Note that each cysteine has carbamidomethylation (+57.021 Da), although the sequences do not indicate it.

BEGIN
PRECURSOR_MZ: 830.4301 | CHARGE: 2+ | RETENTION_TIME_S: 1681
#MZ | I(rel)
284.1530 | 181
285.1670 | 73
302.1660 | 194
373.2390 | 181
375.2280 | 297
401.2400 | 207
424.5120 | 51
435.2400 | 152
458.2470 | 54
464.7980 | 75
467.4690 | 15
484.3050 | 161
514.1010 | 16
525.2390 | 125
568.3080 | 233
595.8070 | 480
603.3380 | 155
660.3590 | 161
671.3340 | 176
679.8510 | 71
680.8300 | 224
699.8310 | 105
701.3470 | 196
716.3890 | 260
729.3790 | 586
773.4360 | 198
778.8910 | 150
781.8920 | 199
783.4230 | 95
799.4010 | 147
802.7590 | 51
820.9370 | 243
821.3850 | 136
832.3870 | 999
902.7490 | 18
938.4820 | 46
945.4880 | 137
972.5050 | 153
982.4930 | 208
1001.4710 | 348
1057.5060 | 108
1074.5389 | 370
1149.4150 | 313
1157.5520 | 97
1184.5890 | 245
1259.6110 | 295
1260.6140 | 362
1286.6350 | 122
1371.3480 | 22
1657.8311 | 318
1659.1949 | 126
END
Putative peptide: TTVVGQEDGLGVESLR - 99%
PTMs: none
Formula: C69H118N20O27
Theoretical neutral mass: 1658.8475 Da
Mass error: -1.1 ppm
Share of listed intensity explained: 44%
Bond coverage: 9 of 15
Taxon: Periconia digitata
Precursor neutral mass: 1658.846 Da
Peptide ends: one end was not made by the enzyme
Annotation: 284.1530 = b3-H2O; 302.1660 = b3; 373.2390 = a4; 375.2280 = y3; 401.2400 = b4; 568.3080 = b6-H2O; 603.3380 = y5; 660.3590 = y6; 671.3340 = y13-NH3++; 679.8510 = y13++; 729.3790 = y14++; 773.4360 = y7; 945.4880 = y9; 982.4930 = b10-H2O; 1057.5060 = b11; 1074.5389 = y10; 1184.5890 = y11-H2O; 1259.6110 = y12; 1260.6140 = y12 M+1

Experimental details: Sample from Periconia digitata. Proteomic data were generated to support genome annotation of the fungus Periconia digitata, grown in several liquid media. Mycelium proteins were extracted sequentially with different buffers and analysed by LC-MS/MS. Mycelium ground in liquid nitrogen, sequential Tris/NaCl/urea/guanidine extraction, reduction, alkylation, trypsin digestion, C18 cleanup; nanoUHPLC timsTOF Pro PASEF DDA, Aurora C18 column, 57 min gradient. Recorded for this sample: strain: Y3 (CNCM I-4278); material: mycelium. Protease for the digest: trypsin. MS instrument: timsTOF Pro.